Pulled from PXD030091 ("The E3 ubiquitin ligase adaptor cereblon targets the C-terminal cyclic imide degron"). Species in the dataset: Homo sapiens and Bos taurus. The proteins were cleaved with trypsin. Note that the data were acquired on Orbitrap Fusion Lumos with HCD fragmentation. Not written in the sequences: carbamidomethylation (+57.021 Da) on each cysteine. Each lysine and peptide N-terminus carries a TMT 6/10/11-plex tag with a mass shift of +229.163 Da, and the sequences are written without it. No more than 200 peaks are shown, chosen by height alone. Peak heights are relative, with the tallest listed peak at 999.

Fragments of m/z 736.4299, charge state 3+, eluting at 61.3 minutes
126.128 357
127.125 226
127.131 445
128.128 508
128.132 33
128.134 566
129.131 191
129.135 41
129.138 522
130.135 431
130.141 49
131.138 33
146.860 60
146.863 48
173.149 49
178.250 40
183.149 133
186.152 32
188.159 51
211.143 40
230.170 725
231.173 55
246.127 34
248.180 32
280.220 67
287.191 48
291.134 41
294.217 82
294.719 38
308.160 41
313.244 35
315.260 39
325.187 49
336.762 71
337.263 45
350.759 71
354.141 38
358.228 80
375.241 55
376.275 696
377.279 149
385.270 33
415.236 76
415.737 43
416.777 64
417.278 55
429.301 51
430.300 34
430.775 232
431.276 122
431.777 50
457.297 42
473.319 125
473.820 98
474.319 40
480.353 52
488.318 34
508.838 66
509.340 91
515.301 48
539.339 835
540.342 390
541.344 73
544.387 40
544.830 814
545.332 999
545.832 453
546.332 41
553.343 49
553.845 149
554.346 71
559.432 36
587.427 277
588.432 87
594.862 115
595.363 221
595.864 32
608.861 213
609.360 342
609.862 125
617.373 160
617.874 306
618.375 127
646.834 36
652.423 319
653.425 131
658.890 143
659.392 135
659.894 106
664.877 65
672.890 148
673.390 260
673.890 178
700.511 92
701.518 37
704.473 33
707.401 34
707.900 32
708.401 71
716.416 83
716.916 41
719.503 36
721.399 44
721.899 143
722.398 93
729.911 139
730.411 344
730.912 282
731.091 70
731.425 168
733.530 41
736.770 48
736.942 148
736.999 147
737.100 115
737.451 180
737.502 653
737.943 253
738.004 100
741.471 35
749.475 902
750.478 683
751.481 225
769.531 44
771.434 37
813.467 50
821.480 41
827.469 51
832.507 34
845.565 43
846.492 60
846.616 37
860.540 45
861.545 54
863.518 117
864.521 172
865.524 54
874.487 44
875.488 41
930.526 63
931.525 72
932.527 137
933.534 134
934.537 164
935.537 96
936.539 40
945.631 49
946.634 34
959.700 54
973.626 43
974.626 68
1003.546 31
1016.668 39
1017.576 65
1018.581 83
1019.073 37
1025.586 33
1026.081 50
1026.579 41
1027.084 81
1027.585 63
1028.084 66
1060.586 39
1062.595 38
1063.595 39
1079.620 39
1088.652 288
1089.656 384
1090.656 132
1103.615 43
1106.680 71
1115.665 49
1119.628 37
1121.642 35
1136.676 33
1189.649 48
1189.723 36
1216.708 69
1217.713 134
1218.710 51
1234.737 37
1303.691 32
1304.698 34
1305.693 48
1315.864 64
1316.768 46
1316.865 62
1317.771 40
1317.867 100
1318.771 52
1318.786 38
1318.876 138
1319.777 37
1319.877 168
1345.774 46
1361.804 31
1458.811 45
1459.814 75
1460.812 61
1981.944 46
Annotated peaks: 376.275 (y1) | 539.339 (y2) | 652.423 (y3) | 749.475 (y4) | 375.241 (y4++) | 863.518 (y5) | 1119.628 (y7) | 587.427 (b1) | 294.217 (b1++) | 700.511 (b2) | 350.759 (b2++) | 860.540 (b3) | 430.775 (b3++) | 973.626 (b4) | 1088.652 (b5) | 544.830 (b5++) | 1216.708 (b6) | 608.861 (b6++) | 672.890 (b7++) | 1458.811 (b8) | 729.911 (b8++) | 846.492 (y5-NH3) | 721.399 (b8-NH3++) | 559.432 (a1) | 945.631 (a4) | 183.149 (int PL-CO) | 211.143 (int PL) | 325.187 (int NPL) | 230.170 (intact tag) | 126.128 (reporter ion) | 127.125 (reporter ion) | 127.131 (reporter ion) | 128.128 (reporter ion) | 128.132 (reporter ion) | 128.134 (reporter ion) | 129.131 (reporter ion) | 129.135 (reporter ion) | 129.138 (reporter ion) | 130.135 (reporter ion) | 130.141 (reporter ion) | 131.138 (reporter ion) | 231.173 (intact tag isotope) | 294.719 (b1++ isotope) | 377.279 (y1 isotope) | 431.276 (b3++ isotope) | 431.777 (b3++ 2nd isotope) | 540.342 (y2 isotope) | 541.344 (y2 2nd isotope) | 545.332 (b5++ isotope) | 545.832 (b5++ 2nd isotope) | 546.332 (b5++ 3rd isotope) | 588.432 (b1 isotope) | 653.425 (y3 isotope) | 701.518 (b2 isotope) | 750.478 (y4 isotope) | 751.481 (y4 2nd isotope) | 946.634 (a4 isotope) | 1089.656 (b5 isotope) | 1090.656 (b5 2nd isotope) | 1459.814 (b8 isotope) | 1460.812 (b8 2nd isotope)
Interpretation: KICLDQQNPLYK
P(correct): 99%
PTMs: only the fixed ones
Formula: C91[13C]12H170N21[15N]3O26S
Intensity explained: 56%
Bonds covered: 11 of 11
Stretches of unproven order: none